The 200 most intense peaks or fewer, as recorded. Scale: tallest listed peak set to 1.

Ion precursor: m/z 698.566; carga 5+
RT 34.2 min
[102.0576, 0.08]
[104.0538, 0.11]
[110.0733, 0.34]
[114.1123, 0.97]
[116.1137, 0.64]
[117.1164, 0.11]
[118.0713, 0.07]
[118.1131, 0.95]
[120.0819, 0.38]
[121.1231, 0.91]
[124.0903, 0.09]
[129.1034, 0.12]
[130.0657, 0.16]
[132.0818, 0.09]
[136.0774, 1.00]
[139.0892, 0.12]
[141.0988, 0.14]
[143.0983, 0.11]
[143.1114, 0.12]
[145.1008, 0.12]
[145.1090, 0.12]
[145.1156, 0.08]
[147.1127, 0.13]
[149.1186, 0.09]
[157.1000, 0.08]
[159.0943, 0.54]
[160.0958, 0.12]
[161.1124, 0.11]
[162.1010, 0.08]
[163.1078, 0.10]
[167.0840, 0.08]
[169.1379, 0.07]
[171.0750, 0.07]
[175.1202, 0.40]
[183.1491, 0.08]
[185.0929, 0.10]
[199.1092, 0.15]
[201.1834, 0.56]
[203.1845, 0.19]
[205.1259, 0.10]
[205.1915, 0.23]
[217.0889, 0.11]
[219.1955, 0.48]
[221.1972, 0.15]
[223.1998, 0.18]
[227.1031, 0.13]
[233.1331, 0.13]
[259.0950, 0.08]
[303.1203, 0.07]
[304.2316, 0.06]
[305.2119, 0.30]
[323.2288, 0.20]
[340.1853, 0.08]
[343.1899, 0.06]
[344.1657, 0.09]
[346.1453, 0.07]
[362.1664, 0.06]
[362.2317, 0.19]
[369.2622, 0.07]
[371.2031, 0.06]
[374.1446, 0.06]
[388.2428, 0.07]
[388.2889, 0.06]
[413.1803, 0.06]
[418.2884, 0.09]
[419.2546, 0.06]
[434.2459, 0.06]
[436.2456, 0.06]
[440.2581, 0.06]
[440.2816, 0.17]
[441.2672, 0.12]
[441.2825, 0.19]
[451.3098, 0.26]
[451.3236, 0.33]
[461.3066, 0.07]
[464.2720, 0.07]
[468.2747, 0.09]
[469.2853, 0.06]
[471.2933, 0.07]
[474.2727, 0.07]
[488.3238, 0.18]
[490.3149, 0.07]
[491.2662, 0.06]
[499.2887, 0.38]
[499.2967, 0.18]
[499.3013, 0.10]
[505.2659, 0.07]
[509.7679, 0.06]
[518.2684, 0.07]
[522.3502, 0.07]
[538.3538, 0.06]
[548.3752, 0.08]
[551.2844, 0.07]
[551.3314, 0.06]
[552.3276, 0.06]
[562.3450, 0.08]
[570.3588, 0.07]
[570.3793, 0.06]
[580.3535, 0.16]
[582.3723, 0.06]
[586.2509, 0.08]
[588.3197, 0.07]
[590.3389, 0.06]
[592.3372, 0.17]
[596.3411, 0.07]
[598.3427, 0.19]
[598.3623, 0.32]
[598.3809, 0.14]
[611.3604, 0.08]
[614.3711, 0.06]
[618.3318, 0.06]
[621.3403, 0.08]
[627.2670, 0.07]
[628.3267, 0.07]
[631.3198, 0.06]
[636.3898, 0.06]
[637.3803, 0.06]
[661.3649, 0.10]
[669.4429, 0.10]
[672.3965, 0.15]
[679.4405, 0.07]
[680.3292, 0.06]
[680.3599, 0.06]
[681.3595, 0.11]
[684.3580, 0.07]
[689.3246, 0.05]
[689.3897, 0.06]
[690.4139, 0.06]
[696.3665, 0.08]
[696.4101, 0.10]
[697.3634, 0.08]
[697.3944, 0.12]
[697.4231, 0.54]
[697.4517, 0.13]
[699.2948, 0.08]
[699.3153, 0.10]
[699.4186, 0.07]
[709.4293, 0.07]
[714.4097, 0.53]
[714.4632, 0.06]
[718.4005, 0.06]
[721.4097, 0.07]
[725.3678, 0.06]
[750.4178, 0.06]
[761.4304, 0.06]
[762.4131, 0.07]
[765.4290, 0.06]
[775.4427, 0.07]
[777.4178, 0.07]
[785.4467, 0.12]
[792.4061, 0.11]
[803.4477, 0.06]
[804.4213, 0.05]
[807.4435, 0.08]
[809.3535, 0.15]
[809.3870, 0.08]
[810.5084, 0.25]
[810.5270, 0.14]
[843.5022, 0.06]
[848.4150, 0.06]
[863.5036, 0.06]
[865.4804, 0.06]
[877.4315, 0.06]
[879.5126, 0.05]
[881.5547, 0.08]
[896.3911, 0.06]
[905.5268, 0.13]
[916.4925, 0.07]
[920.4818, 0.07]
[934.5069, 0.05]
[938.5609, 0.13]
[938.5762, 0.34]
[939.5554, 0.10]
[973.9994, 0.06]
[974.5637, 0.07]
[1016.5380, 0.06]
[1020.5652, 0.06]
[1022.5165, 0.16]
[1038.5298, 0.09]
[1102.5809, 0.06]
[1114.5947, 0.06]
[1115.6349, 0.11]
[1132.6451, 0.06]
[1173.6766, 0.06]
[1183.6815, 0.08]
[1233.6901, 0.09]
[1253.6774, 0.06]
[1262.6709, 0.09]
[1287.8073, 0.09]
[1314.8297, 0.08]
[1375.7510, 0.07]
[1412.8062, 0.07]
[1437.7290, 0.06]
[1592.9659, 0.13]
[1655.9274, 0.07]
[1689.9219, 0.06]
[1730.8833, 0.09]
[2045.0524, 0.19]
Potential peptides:
1) [+304.2054]-GHVVLAGMNVYPSEFENVK[+304.2054]EEYNVR (near certain)
Chemical formula: C142[13C]14H242N40[15N]2O46S; Theoretical neutral mass: 3487.8019 Da; Bonds covered: 16 of 24; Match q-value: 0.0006; Protein: Thioredoxin domain-containing protein (PDIA5, A0ABI7XN70); Organism: Felis catus; Observed mass: 3487.794 Da; Order not shown by the fragments: V4-L5, M8-N9, V10-Y11, S13-E14, E16-V18, Y22-V24
Peak annotations: 136.0774 = immonium Y | 114.1123 = reporter | 118.1131 = reporter | 116.1137 = reporter | 175.1202 = y1 | 110.0733 = immonium H | 938.5762 = b7 | 598.3623 = b3 | 305.2119 = cleaved tag | 810.5084 = b5 | 441.2825 = b6++ | 362.2317 = b1 | 499.2967 = b2 | 592.3372 = b9++ | 1022.5165 = y14++ | 580.3535 = b3-H2O | 104.0538 = immonium M | 117.1164 = reporter | 792.4061 = y10++ | 1730.8833 = y11 | 809.3870 = y6 | 1183.6815 = b9 | 881.5547 = b6 | 621.3403 = y7++ | 551.2844 = y4 | 570.3588 = a3 | 471.2933 = a2 | 1437.7290 = y22-NH3++ | 973.9994 = y13++ | 371.2031 = y3-NH3 | 680.3292 = y5

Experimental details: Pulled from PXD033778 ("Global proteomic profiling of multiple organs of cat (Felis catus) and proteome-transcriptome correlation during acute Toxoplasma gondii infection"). The sample comes from Felis catus. Conditions of this sample: time: 7 days post-infection. The protease used was trypsin. Recorded on TripleTOF 5600.